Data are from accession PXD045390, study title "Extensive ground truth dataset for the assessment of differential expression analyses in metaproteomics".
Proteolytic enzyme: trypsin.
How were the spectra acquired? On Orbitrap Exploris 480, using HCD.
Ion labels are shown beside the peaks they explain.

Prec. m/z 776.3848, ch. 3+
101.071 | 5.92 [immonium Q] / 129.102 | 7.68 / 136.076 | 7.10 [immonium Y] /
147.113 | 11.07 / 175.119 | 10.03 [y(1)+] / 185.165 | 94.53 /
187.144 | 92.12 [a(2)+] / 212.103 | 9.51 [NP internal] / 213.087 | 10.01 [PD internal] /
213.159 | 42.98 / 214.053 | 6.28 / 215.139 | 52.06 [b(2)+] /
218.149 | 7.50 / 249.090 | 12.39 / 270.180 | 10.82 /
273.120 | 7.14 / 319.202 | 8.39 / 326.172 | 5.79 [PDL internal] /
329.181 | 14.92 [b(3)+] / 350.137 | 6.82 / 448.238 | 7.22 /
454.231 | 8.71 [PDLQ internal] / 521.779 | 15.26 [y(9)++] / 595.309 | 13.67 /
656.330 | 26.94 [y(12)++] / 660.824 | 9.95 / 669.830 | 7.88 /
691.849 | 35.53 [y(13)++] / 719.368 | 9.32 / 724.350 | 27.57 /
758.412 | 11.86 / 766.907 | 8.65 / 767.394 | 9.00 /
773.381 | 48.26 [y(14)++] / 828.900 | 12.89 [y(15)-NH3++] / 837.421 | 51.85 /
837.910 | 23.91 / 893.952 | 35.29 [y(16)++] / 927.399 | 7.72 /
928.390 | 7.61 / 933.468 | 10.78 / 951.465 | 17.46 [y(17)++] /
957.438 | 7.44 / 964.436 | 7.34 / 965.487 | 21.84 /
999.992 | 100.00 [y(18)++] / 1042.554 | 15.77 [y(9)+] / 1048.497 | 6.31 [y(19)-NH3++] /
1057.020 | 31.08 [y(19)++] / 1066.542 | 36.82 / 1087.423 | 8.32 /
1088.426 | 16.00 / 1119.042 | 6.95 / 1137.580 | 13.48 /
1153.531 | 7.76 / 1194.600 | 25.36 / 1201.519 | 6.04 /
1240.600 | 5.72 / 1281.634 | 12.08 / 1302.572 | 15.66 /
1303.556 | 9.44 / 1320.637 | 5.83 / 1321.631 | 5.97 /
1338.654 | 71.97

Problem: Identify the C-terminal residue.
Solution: Arginine (R)

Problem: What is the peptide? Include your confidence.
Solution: TLNPDLQYAGPDGAAFEVHRR
Chance of being right: 99%
Alternative assignments: n/a
Another precursor seems to contribute: LVGSGATQIEFETAK, charge 2, m/z 775.91; its peaks: 147.113 is y(1)+, 213.159 is b(2)+, 218.149 is y(2)+, 270.180 is b(3)+, 448.238 is y(4)+, 595.309 is y(5)+, 724.350 is y(6)+, 965.487 is y(8)+, 1066.542 is y(9)+, 1137.580 is y(10)+, 1194.600 is y(11)+, 1281.634 is y(12)+, 1338.654 is y(13)+